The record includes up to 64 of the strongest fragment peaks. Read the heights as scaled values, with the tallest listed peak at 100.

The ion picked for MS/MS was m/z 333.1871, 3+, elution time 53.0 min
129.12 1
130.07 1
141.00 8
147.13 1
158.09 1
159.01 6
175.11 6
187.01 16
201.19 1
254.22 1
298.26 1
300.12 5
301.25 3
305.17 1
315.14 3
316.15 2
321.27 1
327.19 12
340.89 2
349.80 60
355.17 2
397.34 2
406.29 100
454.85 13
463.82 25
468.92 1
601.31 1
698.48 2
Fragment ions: a2 159.01, b2 187.01, b3 300.12, precursor-H2O+++ 327.19, y6++ 349.80, y7++ 406.29, y8-H2O++ 454.85, y8++ 463.82, y5 601.31
Assignment: ADLPFVHAK - 99%
Mods: none | Mass error: +0.2 ppm | Intensity explained: 85% | Bond coverage: 4 of 8 | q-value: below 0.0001 | Organism: Staphylococcus aureus | Stretches of unproven order: F5-K9

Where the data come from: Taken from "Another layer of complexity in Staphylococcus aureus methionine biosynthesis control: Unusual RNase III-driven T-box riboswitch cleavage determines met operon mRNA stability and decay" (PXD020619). The sample comes from Staphylococcus aureus subsp. aureus str. Newman. Recorded for this sample: strain: Newman; material: cells; medium: chemically defined medium without methionine; treatment: methionine addition after methionine deprivation; dose: 10 mM methionine; time: 240 min after methionine addition; method: Orbitrap Elite, label-free. The digesting enzyme was trypsin. The method of fragmentation was CID. MS2 resolution: low (0.5 m/z tolerance).